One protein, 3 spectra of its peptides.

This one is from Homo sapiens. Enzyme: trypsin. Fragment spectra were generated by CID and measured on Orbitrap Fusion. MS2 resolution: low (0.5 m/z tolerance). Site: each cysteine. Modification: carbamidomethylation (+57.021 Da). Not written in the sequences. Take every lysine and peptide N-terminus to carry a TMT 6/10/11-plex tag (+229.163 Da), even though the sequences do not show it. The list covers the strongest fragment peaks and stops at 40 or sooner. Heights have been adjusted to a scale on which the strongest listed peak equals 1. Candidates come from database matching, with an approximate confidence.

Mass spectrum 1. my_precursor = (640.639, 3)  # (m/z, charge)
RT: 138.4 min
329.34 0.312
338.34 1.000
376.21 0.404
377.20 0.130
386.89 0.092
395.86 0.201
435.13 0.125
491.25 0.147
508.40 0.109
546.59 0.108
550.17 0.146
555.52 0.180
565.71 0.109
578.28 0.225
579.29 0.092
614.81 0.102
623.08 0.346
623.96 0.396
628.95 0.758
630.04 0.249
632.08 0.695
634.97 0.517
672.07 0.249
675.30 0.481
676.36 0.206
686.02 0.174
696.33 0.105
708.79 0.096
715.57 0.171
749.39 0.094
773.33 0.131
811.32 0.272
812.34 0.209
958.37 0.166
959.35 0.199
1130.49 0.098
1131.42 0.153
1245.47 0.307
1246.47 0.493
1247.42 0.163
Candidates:
  FDGFDFGDDPSDK (prob. 99%)
Interpreted peaks:
* 338.34 = y4++
* 376.21 = y1+
* 395.86 = y5++
* 491.25 = y2+
* 508.40 = b7++
* 555.52 = y8++
* 565.71 = b8++
* 578.28 = y3+
* 579.29 = y3+ iso1
* 623.08 = b9++
* 634.97 = precursor-H2O+++
* 672.07 = b10++
* 675.30 = y4+
* 676.36 = y4+ iso1
* 696.33 = b4+
* 715.57 = b11++
* 811.32 = b5+
* 958.37 = b6+
* 1130.49 = b8+
* 1245.47 = b9+

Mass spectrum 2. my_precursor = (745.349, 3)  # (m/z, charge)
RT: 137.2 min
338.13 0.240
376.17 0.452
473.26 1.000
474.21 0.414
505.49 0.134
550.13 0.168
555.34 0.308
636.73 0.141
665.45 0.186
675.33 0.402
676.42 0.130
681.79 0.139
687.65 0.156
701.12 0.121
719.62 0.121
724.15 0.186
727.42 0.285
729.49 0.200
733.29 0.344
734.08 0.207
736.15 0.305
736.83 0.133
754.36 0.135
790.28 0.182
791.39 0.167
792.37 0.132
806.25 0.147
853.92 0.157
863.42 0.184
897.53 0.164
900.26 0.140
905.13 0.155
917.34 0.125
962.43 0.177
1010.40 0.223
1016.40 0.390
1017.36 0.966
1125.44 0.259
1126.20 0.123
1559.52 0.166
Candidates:
  AGDAFDGFDFGDDPSDK (prob. 99%)
Interpreted peaks:
* 338.13 = y4++
* 376.17 = y1+
* 473.26 = b3+
* 474.21 = b3+ iso1
* 505.49 = b8++
* 555.34 = y8++
* 636.73 = b10++
* 665.45 = b11++
* 675.33 = y4+
* 676.42 = y4+ iso1
* 790.28 = y5+
* 806.25 = b6+
* 863.42 = b7+ or b15-H2O++
* 962.43 = y7+
* 1010.40 = b8+
* 1125.44 = b9+
* 1559.52 = b13+

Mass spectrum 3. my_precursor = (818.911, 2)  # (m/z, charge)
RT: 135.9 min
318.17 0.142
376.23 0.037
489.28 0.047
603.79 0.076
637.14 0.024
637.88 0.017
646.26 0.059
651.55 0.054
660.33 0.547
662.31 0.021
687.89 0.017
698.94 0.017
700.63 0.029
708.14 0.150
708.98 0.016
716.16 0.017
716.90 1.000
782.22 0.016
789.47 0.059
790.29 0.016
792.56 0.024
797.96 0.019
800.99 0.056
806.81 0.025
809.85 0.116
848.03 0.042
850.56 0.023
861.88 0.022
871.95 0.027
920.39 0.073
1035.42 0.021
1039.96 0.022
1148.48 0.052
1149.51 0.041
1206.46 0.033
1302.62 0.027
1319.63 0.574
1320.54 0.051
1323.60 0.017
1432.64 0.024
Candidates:
  ASTPNGYDNGIIW (prob. 99%)
Interpreted peaks:
* 318.17 = y2+
* 489.28 = b3+
* 809.85 = precursor-H2O++
* 1035.42 = b8+
* 1148.48 = y10+
* 1149.51 = b9+
* 1206.46 = b10+
* 1302.62 = b11-NH3+
* 1319.63 = b11+
* 1320.54 = b11+ iso1
* 1432.64 = b12+

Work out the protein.
Fibrinogen gamma chain (FGG, P02679).

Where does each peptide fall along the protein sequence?
AGDAFDGFDFGDDPSDK (312-328), FDGFDFGDDPSDK (316-328), ASTPNGYDNGIIW (383-395).

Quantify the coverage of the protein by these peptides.
The sequence coverage is 30 of 453 residues, equal to 7%.